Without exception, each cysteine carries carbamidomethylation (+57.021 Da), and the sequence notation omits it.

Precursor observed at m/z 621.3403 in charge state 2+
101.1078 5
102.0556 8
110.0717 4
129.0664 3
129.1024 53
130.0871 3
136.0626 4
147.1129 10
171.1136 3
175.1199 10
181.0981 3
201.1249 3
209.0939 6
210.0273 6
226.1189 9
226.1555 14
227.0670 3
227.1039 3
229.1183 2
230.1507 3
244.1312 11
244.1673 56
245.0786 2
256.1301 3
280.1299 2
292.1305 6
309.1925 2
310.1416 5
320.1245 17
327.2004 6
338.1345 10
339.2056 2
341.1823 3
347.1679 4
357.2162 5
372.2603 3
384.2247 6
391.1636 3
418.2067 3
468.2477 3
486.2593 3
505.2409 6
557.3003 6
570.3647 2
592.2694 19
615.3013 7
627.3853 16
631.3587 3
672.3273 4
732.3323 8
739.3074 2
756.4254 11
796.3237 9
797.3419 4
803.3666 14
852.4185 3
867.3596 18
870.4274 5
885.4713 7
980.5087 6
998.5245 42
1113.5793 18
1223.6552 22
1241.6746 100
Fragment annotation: 147.1129 y1 +K, 244.1673 y2 +P, 372.2603 y3 +K, 570.3647 y5 +PT, 627.3853 y6 +G, 756.4254 y7 +E, 885.4713 y8 +E, 1113.5793 y10 +DL, 557.3003 y10++, 244.1312 b2 +KD, 357.2162 b3 +L, 486.2593 b4 +E, 615.3013 b5 +E, 672.3273 b6 +G, 870.4274 b8 +PT, 998.5245 b9 +K, 129.1024 y1-H2O, 130.0871 y1-NH3, 226.1555 y2-H2O, 226.1189 b2-H2O, 227.1039 b2-NH3, 339.2056 b3-H2O, 468.2477 b4-H2O, 852.4185 b8-H2O, 980.5087 b9-H2O, 101.1078 a1, 1241.6746 p, 256.1301 int GPT, 384.2247 int GPTK, 102.0556 imm(E)
Ranked matches:
#1 KDLEEGPTKPK: firm, 99%
PTMs: none; Calculated mass: 1240.6663 Da; Precursor error: -0.2 ppm; Intensity explained: 66%; Cleavages seen: 9 of 10; Taxon: Saccharomyces cerevisiae; Observed mass: 1240.666 Da; Order taken from the database: P7-T8

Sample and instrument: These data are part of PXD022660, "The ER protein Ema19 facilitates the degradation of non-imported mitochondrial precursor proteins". The study covers Chlamydomonas reinhardtii and Saccharomyces cerevisiae. Conditions of this sample: material: cell lysate; medium: full medium with 2% glucose; extract: GFP-Trap co-immunoprecipitation, on-bead tryptic digest. The proteins had been digested by trypsin. Data were collected on Q Exactive HF. Note that fragments of known charge are reported as if singly charged.